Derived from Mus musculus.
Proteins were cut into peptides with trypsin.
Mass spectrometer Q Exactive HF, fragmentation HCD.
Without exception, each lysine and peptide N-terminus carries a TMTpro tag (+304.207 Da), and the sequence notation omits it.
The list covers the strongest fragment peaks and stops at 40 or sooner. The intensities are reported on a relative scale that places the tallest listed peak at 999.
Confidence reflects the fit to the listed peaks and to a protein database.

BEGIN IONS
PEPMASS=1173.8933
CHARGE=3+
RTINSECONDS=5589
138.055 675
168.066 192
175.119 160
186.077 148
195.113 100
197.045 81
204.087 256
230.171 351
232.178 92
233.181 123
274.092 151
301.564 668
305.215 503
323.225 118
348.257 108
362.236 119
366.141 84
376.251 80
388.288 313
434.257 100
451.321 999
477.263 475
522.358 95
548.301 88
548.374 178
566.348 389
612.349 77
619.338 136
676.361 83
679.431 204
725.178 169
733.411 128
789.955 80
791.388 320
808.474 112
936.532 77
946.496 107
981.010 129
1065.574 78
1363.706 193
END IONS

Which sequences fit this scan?
1. GDAAGDKLELS(+79.97)EDS(+79.97)PNSEQELDK [0.95]

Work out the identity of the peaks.
305.215 -> cleaved tag, 362.236 -> b1+, 451.321 -> y1+, 477.263 -> b2+, 548.301 -> b3+, 566.348 -> y2+, 612.349 -> b7++, 619.338 -> b4+, 676.361 -> b5+, 679.431 -> y3+, 733.411 -> b9++, 789.955 -> b10++, 791.388 -> b6+, 808.474 -> y4+, 936.532 -> y5+, 946.496 -> b13-H3PO4++, 1065.574 -> y6+, 1363.706 -> y9+